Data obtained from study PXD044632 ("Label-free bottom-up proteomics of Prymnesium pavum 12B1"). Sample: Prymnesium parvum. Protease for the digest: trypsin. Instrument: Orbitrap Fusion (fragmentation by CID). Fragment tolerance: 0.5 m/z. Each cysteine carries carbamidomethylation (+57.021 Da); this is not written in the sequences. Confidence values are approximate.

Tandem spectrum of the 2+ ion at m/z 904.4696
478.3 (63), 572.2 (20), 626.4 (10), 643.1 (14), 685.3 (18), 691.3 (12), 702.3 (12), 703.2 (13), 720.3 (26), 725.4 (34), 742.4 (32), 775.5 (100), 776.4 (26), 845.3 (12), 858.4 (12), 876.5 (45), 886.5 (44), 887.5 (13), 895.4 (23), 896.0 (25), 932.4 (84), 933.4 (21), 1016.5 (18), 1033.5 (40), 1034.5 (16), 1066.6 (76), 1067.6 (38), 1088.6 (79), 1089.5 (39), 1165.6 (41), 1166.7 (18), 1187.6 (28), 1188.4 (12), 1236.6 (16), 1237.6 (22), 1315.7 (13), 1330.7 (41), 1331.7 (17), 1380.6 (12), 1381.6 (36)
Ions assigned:
478.3,y_4
775.5,y_7
1066.6,y_9
1165.6,y_10
1236.6,y_11
572.2,b_5
742.4,b_7
1033.5,b_9
1330.7,b_12
886.5,y_8-NH3
626.4,b_6-NH3
725.4,b_7-NH3
1016.5,b_9-NH3
895.4,prec-H2O++
776.4,y_7 isotope
1034.5,b_9 isotope
1067.6,y_9 isotope
1166.7,y_10 isotope
1331.7,b_12 isotope
Top candidate: LLCNAAVYQPSLPYAK (0.90)
Modified residues: only the fixed ones
Theoretical neutral mass: 1806.9338 Da
Precursor mass error: -5.1 ppm
Share of listed intensity explained: 55%
Cleavages seen: 5 of 15
Organism: Prymnesium parvum